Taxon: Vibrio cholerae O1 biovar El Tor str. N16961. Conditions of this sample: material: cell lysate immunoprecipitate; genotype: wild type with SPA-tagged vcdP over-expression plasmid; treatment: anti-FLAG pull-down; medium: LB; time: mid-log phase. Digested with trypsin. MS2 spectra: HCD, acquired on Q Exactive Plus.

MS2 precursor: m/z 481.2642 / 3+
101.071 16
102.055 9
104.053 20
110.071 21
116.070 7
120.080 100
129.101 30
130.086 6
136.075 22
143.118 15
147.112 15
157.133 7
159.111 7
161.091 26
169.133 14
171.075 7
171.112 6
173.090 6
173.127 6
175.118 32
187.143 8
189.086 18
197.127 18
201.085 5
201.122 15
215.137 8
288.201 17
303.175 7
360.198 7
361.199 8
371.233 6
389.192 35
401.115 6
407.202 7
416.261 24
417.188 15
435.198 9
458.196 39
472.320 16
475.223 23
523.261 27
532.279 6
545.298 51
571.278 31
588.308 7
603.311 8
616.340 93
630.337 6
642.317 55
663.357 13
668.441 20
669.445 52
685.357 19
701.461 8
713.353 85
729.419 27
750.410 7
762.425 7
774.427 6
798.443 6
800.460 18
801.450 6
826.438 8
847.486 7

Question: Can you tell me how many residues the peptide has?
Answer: 13 amino acid residues.

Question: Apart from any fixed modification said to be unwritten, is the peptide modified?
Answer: No, none.

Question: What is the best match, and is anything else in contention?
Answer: RADDIAALAELQR
Confidence: 99%
Lower-ranked matches: -

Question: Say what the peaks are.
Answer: {"y_1": 175.118, "y_2": 303.175, "y_3": 416.261, "y_4": 545.298, "y_5": 616.340, "y_6": 729.419, "y_7": 800.460, "b_4": 458.196, "b_5": 571.278, "b_6": 642.317, "b_7": 713.353, "b_8": 826.438, "a_7": 685.357, "a_8": 798.443, "Q immonium": 101.071, "E immonium": 102.055}

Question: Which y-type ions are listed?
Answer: y1, y2, y3, y4, y5, y6 and y7.

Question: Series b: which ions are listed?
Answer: b4, b5, b6, b7 and b8.

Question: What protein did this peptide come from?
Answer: Ribosomal RNA small subunit methyltransferase B (rsmB, Q9KVU5), residues 347 to 359.